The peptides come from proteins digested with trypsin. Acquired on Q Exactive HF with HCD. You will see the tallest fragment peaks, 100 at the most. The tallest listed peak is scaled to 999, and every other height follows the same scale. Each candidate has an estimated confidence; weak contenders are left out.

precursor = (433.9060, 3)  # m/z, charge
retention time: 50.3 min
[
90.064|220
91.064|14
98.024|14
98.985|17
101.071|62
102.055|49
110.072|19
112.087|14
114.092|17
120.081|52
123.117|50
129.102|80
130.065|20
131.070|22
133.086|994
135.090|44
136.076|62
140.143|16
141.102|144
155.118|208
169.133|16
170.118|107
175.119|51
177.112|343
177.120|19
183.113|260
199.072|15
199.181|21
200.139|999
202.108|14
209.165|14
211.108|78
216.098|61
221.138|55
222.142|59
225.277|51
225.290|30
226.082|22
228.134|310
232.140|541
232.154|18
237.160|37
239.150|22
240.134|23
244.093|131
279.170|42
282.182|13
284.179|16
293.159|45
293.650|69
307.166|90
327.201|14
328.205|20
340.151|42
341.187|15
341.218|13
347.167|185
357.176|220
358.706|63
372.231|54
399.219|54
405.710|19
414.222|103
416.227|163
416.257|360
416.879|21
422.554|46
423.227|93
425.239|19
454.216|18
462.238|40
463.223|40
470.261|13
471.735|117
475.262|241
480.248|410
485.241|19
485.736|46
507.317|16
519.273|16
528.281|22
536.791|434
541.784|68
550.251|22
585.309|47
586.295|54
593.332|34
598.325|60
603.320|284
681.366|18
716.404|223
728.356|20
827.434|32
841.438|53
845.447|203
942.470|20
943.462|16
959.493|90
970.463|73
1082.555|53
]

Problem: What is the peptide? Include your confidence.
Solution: NILNELQKDGR (99%)

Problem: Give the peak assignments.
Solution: 101.071 = imm. Q, 102.055 = imm. E, 112.087 = imm. R-17, 175.119 = y1, 200.139 = a2, 211.108 = b2-17, 216.098 = int NE-28, 226.082 = int NE-18, 228.134 = b2, 232.140 = y2, 244.093 = int NE, 293.159 = y5-18^2+, 293.650 = y5-17^2+, 341.218 = b3, 347.167 = y3, 357.176 = int LNE, 358.706 = y6^2+, 414.222 = y7-18^2+, 423.227 = y7^2+, 470.261 = int ILNE, 471.735 = y8-17^2+, 475.262 = y4, 480.248 = y8^2+, 528.281 = y9-17^2+, 536.791 = y9^2+, 585.309 = y5-18, 586.295 = y5-17, 593.332 = y10^2+, 603.320 = y5, 716.404 = y6, 827.434 = y7-18, 845.447 = y7, 942.470 = y8-17, 959.493 = y8

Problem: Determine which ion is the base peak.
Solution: m/z 200.139 is a2: the first 2 residues (NI), charge 1+, minus CO.

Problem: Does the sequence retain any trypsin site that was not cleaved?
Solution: 1 altogether: after K8.

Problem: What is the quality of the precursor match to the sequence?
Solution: The deviation from the calculated m/z of 433.9054 is +1.5 ppm.

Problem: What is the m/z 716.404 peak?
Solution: The ion at m/z 716.404 is y6, corresponding to the last 6 residues (LQKDGR), charge 1+.